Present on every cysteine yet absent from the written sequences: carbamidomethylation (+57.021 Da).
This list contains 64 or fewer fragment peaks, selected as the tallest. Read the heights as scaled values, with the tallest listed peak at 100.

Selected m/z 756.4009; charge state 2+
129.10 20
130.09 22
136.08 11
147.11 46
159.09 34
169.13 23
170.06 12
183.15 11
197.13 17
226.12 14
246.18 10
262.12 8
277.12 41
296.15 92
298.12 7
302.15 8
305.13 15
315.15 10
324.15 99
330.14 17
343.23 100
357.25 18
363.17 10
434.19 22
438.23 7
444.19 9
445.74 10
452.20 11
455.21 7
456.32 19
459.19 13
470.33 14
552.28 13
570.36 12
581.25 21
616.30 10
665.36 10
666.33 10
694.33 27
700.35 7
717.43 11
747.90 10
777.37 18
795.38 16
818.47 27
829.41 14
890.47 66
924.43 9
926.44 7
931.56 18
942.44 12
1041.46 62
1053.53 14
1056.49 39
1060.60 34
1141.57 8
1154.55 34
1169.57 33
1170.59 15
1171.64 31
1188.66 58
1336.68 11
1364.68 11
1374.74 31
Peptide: HWQEITFNLPVK (prob. 99%)
Modifications: none
Error: -4.0 ppm
Share of listed intensity explained: 66%
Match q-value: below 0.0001
Source protein: Dolichyl pyrophosphate Man9GlcNAc2 alpha-1,3-glucosyltransferase (ALG6, Q9Y672)
Protein positions: 43-54
Taxon: Homo sapiens
Measured neutral mass: 1510.787 Da
Residues the ladder does not order: none
Ion assignments:
129.10 → y1-H2O
130.09 → y1-NH3
147.11 → y1
159.09 → immonium W
169.13 → int PV-CO
197.13 → int PV
246.18 → y2
262.12 → int FN
296.15 → a2
315.15 → int WQ
324.15 → b2
343.23 → y3
363.17 → int TFN
434.19 → b3-H2O
444.19 → int WQE
452.20 → b3
456.32 → y4
570.36 → y5
581.25 → b4
666.33 → a5
694.33 → b5
717.43 → y6
777.37 → b6-H2O
795.38 → b6
818.47 → y7
924.43 → b7-H2O
931.56 → y8
942.44 → b7
1056.49 → b8
1060.60 → y9
1141.57 → a9
1169.57 → b9
1171.64 → y10-NH3
1188.66 → y10
1374.74 → y11
Probable second peptide in the scan: DEWLRPEDLPIK, charge 2, m/z 755.90; its peaks: y3 357.25, y4 470.33, b7 926.44, b8 1041.46, b9 1154.55, b11 1364.68

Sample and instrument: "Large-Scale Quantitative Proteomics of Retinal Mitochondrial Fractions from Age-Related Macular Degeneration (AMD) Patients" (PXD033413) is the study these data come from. Sample: Homo sapiens. Recorded for this sample: material: retinal pigment epithelium, organelle-enriched fraction; clinical group: early AMD (Minnesota Grading System stage 2). Proteolytic enzyme: trypsin. Mass spectrometer used: Orbitrap Fusion Lumos.